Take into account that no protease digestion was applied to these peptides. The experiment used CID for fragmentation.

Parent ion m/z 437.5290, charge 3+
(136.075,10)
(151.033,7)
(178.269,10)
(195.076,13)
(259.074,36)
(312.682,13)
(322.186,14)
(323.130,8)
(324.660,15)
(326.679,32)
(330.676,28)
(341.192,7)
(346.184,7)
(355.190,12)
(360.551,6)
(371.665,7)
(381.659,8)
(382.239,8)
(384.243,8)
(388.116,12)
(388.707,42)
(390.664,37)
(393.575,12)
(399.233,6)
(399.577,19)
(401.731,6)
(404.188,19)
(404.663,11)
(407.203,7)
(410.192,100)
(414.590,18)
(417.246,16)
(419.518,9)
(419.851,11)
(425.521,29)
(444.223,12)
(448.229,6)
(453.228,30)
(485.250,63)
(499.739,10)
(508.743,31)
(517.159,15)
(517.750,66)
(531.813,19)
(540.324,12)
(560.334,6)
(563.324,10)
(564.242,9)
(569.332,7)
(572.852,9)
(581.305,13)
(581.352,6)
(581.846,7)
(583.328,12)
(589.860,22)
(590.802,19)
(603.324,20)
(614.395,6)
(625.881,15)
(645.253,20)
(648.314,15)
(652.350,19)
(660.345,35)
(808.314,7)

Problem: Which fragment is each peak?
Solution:
- 136.08: imm. Y
- 259.07: b2-H2O
- 322.19: y2
- 323.13: b5-H2O^2
- 324.66: y4^2
- 388.12: b3-H2O
- 388.71: y5^2
- 404.66: b6-H2O^2
- 444.22: y6-H2O^2
- 453.23: y6^2
- 485.25: y3
- 508.74: y7-H2O^2
- 517.16: b4-H2O
- 517.75: y7^2
- 564.24: b8-H2O^2
- 645.25: b5-H2O
- 648.31: y4
- 808.31: b6-H2O

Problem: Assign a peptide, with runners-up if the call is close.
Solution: EM(+15.99)EEKYYRF (high)

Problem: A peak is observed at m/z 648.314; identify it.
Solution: m/z 648.314: y4, the last 4 residues (YYRF), charge 1+.

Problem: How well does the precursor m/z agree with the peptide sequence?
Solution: Using the theoretical m/z of 437.5289, one obtains an error of +0.2 ppm.

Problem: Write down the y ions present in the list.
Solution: y2, y3, y4, y5, y6 and y7.